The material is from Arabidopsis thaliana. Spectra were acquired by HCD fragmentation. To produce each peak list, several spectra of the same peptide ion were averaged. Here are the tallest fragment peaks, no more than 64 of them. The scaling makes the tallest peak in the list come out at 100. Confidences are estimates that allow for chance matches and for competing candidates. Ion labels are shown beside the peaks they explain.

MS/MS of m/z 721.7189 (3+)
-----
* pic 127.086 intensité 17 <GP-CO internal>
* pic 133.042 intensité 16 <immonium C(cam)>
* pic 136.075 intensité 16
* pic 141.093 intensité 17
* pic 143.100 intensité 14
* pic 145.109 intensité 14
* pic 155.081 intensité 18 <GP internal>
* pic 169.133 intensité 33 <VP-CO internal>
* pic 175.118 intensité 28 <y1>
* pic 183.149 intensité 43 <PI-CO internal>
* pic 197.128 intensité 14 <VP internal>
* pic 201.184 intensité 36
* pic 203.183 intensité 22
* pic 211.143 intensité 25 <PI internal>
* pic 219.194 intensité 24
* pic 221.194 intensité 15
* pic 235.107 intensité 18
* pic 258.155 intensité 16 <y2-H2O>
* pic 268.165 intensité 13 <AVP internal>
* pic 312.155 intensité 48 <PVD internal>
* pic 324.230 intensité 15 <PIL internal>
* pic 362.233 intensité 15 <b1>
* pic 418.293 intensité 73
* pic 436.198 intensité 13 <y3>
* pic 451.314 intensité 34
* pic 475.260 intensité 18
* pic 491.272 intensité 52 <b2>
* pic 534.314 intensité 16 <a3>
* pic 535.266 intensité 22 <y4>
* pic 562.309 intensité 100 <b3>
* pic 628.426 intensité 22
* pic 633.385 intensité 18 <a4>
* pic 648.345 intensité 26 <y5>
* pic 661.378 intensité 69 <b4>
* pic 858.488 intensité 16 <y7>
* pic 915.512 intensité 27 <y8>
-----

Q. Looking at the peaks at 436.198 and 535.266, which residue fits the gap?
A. They sit 99.068 apart, and that matches valine (V) (residue mass 99.068).

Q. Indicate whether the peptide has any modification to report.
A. Yes. What should be reported: an iTRAQ 8-plex tag on the N-terminus and carbamidomethylation on C15.

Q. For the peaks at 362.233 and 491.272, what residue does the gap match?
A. A residue mass of 129.043, that of glutamate (E), matches the observed gap of 129.039.

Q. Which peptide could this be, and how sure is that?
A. [iTRAQ8plex]-GEAVPVDFEGPILVC[Carbamidomethyl]TR
Confidence: secure, 99%